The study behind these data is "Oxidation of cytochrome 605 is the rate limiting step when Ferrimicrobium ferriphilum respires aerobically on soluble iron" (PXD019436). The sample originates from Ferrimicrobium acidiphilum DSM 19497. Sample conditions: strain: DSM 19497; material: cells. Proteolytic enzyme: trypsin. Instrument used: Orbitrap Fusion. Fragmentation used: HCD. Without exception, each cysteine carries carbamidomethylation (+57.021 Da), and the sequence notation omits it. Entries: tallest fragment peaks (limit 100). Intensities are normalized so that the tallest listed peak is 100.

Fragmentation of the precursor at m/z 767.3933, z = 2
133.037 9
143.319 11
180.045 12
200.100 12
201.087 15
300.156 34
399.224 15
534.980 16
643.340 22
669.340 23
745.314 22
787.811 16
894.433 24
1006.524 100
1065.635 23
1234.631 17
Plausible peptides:
1) AQ[Deamidated]VVEPGQ[Deamidated]AVYAATK [high]
PTMs: deamidation on Q2 and deamidation on Q8 | Calculated monoisotopic mass: 1532.7722 Da | Error: -0.1 ppm | Explained intensity: 49% | Bonds covered: 4 of 14 | Protein match: 3-oxoacyl-[acyl-carrier-protein] reductase FabG (fabG4, A0A0D8FQT8) | Protein positions: 143-157 | Stretches of unproven order: A1-Q2, P6-K15
Ion assignments: b2 (201.087); b3 (300.156); b4 (399.224); y10 (1006.524); y12 (1234.631)